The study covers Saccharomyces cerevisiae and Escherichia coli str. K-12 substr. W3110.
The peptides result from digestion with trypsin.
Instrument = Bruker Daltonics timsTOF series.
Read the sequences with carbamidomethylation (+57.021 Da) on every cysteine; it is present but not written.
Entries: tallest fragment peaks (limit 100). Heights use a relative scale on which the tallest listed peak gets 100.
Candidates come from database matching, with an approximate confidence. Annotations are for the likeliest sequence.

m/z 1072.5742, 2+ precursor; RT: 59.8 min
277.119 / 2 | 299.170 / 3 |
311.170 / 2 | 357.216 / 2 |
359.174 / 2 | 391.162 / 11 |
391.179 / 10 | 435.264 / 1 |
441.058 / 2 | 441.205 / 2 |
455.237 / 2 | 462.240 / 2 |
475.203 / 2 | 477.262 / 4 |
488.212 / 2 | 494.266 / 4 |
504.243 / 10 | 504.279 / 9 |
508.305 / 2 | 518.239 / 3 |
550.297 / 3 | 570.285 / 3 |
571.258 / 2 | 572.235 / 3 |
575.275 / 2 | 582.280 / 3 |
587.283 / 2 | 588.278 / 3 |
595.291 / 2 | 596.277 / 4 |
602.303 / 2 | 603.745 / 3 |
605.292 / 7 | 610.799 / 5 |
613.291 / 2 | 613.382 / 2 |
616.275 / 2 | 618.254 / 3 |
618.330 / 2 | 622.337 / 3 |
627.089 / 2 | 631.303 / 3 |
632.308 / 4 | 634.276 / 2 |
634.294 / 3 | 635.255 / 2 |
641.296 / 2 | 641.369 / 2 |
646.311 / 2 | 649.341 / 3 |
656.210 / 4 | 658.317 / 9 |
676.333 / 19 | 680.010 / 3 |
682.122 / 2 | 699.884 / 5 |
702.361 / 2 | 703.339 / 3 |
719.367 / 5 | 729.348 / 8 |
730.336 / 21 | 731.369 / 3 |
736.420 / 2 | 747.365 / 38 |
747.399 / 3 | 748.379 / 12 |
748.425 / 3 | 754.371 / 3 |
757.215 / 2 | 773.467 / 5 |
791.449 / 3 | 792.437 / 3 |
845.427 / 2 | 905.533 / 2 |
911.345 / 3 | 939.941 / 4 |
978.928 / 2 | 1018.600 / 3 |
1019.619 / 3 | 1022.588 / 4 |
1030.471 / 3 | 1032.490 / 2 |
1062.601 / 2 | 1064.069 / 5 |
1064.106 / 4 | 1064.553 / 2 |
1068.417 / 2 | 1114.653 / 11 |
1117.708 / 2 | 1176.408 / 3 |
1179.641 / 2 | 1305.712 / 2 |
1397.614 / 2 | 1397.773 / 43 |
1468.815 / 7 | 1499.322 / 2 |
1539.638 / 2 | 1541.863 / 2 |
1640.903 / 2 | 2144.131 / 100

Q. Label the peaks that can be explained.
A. {"435.264": "y3", "550.297": "y4", "791.449": "y7", "1114.653": "y10", "1397.773": "y13", "1468.815": "y14", "1640.903": "y16", "277.119": "b2", "391.162": "b3", "504.243": "b4", "605.292": "b5", "676.333": "b6", "747.365": "b7", "1030.471": "b10", "587.283": "b5-H2O", "588.278": "b5-NH3", "658.317": "b6-H2O", "729.348": "b7-H2O", "730.336": "b7-NH3", "719.367": "a7", "1064.069": "parent-NH3++", "2144.131": "parent", "311.170": "internal AAPA"}

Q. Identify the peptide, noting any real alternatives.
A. {"FENITAAPADPILGLADLFR": "99%"}

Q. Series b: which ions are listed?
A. b2, b3, b4, b5, b6, b7 and b10.